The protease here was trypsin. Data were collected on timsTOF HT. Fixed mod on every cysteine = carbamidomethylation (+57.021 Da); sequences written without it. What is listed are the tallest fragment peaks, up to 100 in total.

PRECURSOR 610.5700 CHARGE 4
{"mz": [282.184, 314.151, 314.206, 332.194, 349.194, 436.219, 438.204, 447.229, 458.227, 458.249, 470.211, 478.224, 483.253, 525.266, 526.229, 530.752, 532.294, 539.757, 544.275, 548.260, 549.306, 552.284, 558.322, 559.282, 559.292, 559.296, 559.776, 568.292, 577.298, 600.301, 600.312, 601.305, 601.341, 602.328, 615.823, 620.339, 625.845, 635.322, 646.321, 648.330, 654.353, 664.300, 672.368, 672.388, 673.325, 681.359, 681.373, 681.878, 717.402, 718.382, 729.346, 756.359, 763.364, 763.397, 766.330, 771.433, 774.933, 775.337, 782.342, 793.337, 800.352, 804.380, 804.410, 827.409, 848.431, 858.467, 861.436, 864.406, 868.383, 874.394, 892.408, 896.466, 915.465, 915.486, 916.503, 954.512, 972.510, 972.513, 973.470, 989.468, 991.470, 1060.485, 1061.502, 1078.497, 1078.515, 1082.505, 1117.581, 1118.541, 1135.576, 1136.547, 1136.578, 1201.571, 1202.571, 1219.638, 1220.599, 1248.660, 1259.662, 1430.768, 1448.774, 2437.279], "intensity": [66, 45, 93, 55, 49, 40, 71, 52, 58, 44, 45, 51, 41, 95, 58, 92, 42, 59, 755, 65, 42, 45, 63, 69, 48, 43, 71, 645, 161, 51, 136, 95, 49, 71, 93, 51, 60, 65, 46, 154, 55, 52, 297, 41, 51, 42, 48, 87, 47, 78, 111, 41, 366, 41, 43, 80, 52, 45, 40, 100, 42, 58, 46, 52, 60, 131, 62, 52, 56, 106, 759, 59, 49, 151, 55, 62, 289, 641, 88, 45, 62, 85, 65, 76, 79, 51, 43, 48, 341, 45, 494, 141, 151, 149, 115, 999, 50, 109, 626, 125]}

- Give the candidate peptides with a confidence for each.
  YGKEVADEVSILYGGSVKPDNAK
Match probability: 0.99

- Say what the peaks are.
  1248.66  y12
892.41  b8
544.28  y5
568.29  y11^2
1448.77  y14
763.36  b7
1135.58  y11
672.37  y6
972.51  y10
577.30  b5
648.33  b6
915.49  y9
858.47  y8
1430.77  y14-18
874.39  b8-18
314.21  int. SIL
615.82  y12-18^2
530.75  b10-18^2
973.47  b9-18
1060.49  b10-18
771.43  y7
1078.50  b10
559.78  y11-17^2
559.28  y11-18^2
991.47  b9
954.51  y10-18
539.76  b10^2
896.47  y17^2
332.19  y3
654.35  y6-18
864.41  a8
478.22  b4
620.34  a6
349.19  b3
559.29  b5-18
1118.54  y11-17
681.37  y13^2
458.25  y9^2
1117.58  y11-18
549.31  a5

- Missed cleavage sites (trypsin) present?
  Missed cleavage count: 1; located after K3.

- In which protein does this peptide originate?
  Triosephosphate isomerase (tpiA, A0A3M7L7U7), residues 199 to 221.